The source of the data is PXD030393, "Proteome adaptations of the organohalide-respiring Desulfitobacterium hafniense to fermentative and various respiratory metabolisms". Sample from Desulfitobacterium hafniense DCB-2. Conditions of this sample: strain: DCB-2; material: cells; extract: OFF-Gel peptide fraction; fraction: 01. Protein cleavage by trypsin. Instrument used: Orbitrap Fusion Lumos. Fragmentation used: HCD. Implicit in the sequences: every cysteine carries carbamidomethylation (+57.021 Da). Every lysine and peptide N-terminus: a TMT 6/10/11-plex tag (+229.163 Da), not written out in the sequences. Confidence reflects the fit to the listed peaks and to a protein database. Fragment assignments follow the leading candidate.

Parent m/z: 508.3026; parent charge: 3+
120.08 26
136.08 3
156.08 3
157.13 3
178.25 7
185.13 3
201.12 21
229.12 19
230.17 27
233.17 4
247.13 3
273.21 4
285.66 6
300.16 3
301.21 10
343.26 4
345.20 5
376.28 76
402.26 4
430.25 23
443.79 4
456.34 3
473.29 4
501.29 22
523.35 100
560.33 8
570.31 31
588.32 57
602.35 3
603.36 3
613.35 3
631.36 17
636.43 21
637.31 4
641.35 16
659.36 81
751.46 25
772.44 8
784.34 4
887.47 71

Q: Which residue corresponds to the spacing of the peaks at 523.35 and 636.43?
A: The spacing comes out at 113.08. That corresponds to leucine or isoleucine (L/I), residue mass 113.08.

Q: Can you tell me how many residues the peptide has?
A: 10 residues long.

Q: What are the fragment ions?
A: 376.28 [y1 +K], 523.35 [y2 +F], 636.43 [y3 +L], 751.46 [y4 +D], 301.21 [b1 +A], 430.25 [b2 +E], 501.29 [b3 +A], 588.32 [b4 +S], 659.36 [b5 +A], 772.44 [b6 +L], 887.47 [b7 +D], 570.31 [b4-H2O], 641.35 [b5-H2O], 273.21 [a1], 402.26 [a2], 473.29 [a3], 560.33 [a4], 631.36 [a5], 157.13 [int AL-CO], 185.13 [int AL], 201.12 [int LD-CO], 229.12 [int LD], 300.16 [int ALD], 120.08 [F immonium], 230.17 [cleaved tag]

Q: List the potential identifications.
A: AEASALDLFK (confidence 99%)

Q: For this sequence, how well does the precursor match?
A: Computed m/z 508.3009, giving +3.4 ppm error.